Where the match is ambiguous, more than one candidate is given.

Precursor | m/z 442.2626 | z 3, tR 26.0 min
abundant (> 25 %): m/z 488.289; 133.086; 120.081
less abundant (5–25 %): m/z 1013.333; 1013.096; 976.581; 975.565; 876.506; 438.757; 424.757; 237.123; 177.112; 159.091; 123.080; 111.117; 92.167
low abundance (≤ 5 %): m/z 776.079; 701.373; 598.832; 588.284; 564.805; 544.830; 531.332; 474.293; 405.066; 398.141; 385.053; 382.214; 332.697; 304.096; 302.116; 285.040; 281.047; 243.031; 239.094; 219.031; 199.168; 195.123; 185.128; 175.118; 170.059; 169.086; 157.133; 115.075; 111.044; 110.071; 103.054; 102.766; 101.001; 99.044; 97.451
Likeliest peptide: LAVHREGLVLFA
Assignment confidence: 90%
Alternative assignments: none
Mods: none; Precursor mass error: -0.3 ppm; Explained intensity: 49%; Backbone bonds with an ion: 5 of 11; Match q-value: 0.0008; Protein's organism: Caulobacter vibrioides; Order taken from the database: L1-A2, V3-G7, F11-A12
Peak assignments:
* 110.071 = imm H
* 120.081 = imm F
* 157.133 = a2
* 185.128 = b2
* 237.123 = y2
* 382.214 = b7²⁺
* 438.757 = b8²⁺
* 488.289 = b9²⁺
* 544.830 = b10²⁺
* 876.506 = b8
* 975.565 = b9

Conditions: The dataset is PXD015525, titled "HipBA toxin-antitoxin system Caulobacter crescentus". Species of origin: Caulobacter vibrioides NA1000. The study examines three hipBA toxin-antitoxin modules in Caulobacter crescentus and their role in antibiotic persistence and phosphorylation of aminoacyl-tRNA synthetases. These runs are an initial phosphoproteome of unstressed wild-type NA1000 in exponential growth, analysed as strong cation exchange fractions enriched for phosphopeptides. Conditions of this sample: strain: NA1000; material: cells; genotype: wild type; time: exponential phase; medium: PYE; extract: SCX fraction, IMAC phosphopeptide enrichment. Protease: trypsin. The peptide ions were fragmented by HCD; the mass spectrometer was Q Exactive.